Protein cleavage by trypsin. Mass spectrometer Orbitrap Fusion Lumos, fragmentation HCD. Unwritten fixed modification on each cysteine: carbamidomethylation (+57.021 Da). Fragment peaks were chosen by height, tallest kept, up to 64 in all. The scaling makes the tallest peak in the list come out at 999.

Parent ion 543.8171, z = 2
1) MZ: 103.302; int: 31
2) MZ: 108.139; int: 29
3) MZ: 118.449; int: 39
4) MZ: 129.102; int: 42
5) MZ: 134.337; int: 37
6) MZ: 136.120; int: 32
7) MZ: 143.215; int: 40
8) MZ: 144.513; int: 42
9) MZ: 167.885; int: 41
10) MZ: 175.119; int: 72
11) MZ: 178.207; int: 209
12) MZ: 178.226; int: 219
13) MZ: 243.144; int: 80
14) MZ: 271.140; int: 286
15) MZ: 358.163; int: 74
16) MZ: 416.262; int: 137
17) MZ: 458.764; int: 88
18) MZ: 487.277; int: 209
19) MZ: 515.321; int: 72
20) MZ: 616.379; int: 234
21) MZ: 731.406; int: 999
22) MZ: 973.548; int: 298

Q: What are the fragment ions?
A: y1 at 175.12, y3 at 416.26, y5 at 616.38, y6 at 731.41, y7 at 973.55, y7^2 at 487.28

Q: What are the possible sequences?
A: IK[+114.0429]DTVLQR
Estimated probability: 99%
Next best: none found